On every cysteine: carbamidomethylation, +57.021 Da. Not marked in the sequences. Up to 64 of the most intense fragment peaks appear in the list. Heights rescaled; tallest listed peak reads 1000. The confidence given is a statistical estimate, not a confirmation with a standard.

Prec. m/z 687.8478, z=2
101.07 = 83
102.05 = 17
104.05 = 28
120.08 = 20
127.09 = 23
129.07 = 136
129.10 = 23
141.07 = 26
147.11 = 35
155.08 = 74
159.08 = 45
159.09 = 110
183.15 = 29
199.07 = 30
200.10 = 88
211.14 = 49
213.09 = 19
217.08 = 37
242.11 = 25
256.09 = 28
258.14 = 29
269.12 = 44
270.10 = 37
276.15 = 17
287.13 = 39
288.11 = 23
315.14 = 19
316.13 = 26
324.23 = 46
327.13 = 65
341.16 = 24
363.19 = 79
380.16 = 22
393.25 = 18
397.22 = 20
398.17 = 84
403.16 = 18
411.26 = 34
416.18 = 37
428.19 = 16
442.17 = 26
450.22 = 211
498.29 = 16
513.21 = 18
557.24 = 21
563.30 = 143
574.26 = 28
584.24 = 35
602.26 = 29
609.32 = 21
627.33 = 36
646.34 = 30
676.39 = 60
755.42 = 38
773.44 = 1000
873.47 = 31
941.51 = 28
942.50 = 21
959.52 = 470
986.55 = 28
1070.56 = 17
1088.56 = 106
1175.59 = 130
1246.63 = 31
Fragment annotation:
mz,ion
147.11,y1 +K
276.15,y2 +E
363.19,y3 +S
450.22,y4 +S
563.30,y5 +L
676.39,y6 +L
773.44,y7 +P
959.52,y8 +W
1088.56,y9 +E
1175.59,y10 +S
1246.63,y11 +A
129.07,b2 +GA
200.10,b3 +A
287.13,b4 +S
416.18,b5 +E
602.26,b6 +W
129.10,y1-H2O
258.14,y2-H2O
755.42,y7-H2O
941.51,y8-H2O
942.50,y8-NH3
269.12,b4-H2O
398.17,b5-H2O
584.24,b6-H2O
101.07,a2
574.26,a6
141.07,internal AS-H2O
159.08,internal AS
183.15,internal PL-CO
199.07,internal SE-H2O
211.14,internal PL
217.08,internal SE
316.13,internal EW
324.23,internal PLL
397.22,internal WPL
403.16,internal SEW
411.26,internal PLLS
627.33,internal PLLSSE
102.05,imm(E)
159.09,imm(W)
Plausible peptides:
1) GAASEWPLLSSEK (prob. 99%)
Calculated monoisotopic mass: 1373.6827 Da | Precursor mass error: -1.2 ppm | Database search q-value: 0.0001 | Precursor neutral mass: 1373.681 Da

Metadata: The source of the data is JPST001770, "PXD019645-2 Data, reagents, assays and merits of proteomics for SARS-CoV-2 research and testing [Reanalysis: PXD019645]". Digestion of the proteins employed trypsin. Which instrument? Orbitrap Fusion Lumos.